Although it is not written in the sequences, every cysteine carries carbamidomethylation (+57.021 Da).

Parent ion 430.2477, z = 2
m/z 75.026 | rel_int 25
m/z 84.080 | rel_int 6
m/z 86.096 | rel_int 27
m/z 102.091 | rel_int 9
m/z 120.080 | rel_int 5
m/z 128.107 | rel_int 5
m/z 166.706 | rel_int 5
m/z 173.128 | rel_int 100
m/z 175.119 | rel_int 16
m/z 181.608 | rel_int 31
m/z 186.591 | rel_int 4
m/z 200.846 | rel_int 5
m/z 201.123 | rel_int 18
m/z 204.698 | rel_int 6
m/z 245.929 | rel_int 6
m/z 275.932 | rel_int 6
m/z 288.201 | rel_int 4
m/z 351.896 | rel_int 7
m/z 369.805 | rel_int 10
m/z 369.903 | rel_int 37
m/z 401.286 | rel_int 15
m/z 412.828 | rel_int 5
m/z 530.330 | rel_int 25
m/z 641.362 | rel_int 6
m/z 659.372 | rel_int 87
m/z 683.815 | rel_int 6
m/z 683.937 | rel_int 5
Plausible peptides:
1. ISEELLR (25%)
2. LSEEILR (25%)
3. LSEELIR (25%)
4. LSEELLR (25%)
The sequence fits with Ile and with Leu.
Neutral mass: 858.481 Da
Peak annotations for the leading candidate: L/I immonium = 86.096 | a2+ = 173.128 | y1+ = 175.119 | b2+ = 201.123 | y2+ = 288.201 | y3+ = 401.286 | y4+ = 530.330 | y5-H2O+ = 641.362 | y5+ = 659.372

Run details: The peptides result from digestion with trypsin. Acquisition instrument: LTQ Orbitrap. Processing: isotope clusters collapsed and converted to charge 1; other peaks left as measured.